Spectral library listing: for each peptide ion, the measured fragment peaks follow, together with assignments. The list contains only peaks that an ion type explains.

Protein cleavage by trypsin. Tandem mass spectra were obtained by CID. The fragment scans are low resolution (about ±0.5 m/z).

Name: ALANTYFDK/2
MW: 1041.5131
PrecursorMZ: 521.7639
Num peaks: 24
157.1 81 a2+
185.0 140 b2+
256.1 49 b3+
262.1 34 y2+
370.3 20 b4+
409.2 56 y3+
454.3 26 b5-NH3+
471.2 42 b5+
486.3 153 y8++
512.9 491 precursor-H2O++
572.3 101 y4+
616.3 24 b6-H2O+
634.4 23 b6+
673.2 117 y5+
764.4 32 b7-NH3+
769.4 22 y6-H2O+
781.4 16 b7+
787.4 219 y6+
840.4 65 y7-H2O+
841.4 84 y7-NH3+
842.5 18 y7-NH3+ isotope
858.4 999 y7+
859.4 58 y7+ isotope
896.4 35 b8+
Posterior probability: 0.99

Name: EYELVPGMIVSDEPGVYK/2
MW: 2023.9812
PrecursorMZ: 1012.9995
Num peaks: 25
404.1 34 b3-H2O+
422.1 25 b3+
517.1 41 b4-H2O+
535.2 62 b4+
536.3 12 b4+ isotope
563.3 28 y5+
606.3 62 a5+
616.4 28 b5-H2O+
634.4 165 b5+
635.5 28 b5+ isotope
696.4 44 y13++
894.5 44 y8+
895.6 16 y8+ isotope
919.6 22 b8+
993.6 49 y9+
994.6 38 y9+ isotope
1106.7 49 y10+
1107.6 20 y10+ isotope
1131.7 29 b10+
1132.7 11 b10+ isotope
1237.5 23 y11+
1391.8 999 y13+
1392.8 534 y13+ isotope
1491.0 41 y14+
1491.9 14 y14+ isotope
Posterior probability: 0.99

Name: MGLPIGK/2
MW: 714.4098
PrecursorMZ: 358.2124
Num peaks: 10
189.0 106 b2+
204.2 30 y2+
302.1 205 b3+
414.3 417 y4+
415.3 32 y4+ isotope
512.3 24 b5+
527.4 164 y5+
528.4 11 y5+ isotope
584.4 999 y6+
585.4 74 y6+ isotope
Posterior probability: 0.99

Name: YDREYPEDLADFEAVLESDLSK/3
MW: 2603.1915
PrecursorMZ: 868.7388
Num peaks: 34
462.3 219 y4+
549.3 255 y5+
626.8 84 b10++
660.3 78 y6-H2O+
678.4 519 y6+
679.4 180 y6+ isotope
684.5 75 b11++
727.5 107 b5+
773.5 68 y7-H2O+
791.5 432 y7+
792.5 189 y7+ isotope
813.5 100 b13-H2O++
822.6 429 b13++
848.9 128 b14-H2O++
858.1 305 b14++
890.5 331 y8+
891.6 84 y8+ isotope
898.6 101 b15-H2O++
907.6 664 b15++
939.6 76 y17++
961.6 322 y9+
962.6 56 y9+ isotope
964.2 769 b16++
1028.7 583 b17++
1050.4 63 b8-H2O+
1068.4 106 b8+
1069.3 56 b8+ isotope
1072.2 999 b18++
1090.6 154 y10+
1129.7 203 b19++
1177.2 80 b20-H2O++
1186.3 480 b20++
1229.5 207 b21++
1252.6 81 b10+
Posterior probability: 0.99

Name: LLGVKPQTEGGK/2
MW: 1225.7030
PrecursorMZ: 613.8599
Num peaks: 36
199.1 97 a2+
227.2 61 b2+
261.2 77 y3+
284.1 148 b3+
355.3 246 a4+
372.2 25 y4-H2O+
383.2 66 b4+
384.1 21 b4+ isotope
390.2 28 y4+
422.9 74 y8++
472.3 24 y9++
491.3 29 y5+
500.9 598 y10++
557.5 399 y11++
602.2 26 y6-NH3+
604.7 108 precursor-H2O++
698.5 76 y7-H2O+
716.4 999 y7+
717.4 275 y7+ isotope
736.5 13 b7+
826.5 48 y8-H2O+
837.6 27 b8+
838.6 11 b8+ isotope
844.5 396 y8+
845.5 136 y8+ isotope
943.6 32 y9+
944.6 18 y9+ isotope
966.6 102 b9+
967.7 54 b9+ isotope
982.7 29 y10-H2O+
983.6 38 y10-NH3+
1000.6 302 y10+
1001.6 147 y10+ isotope
1023.7 31 b10+
1080.7 32 b11+
1081.7 23 b11+ isotope
Posterior probability: 0.99

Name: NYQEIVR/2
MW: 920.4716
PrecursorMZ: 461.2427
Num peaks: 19
175.1 58 y1+
250.1 361 a2+
274.1 100 y2+
278.0 241 b2+
387.3 106 y3+
389.1 34 b3-NH3+
404.3 185 y6++
406.2 97 b3+
452.4 588 precursor-H2O++
516.3 324 y4+
535.1 61 b4+
626.4 29 y5-H2O+
631.3 21 b5-NH3+
644.4 999 y5+
645.3 124 y5+ isotope
648.2 64 b5+
730.4 34 b6-NH3+
747.3 83 b6+
748.4 14 b6+ isotope
Posterior probability: 0.99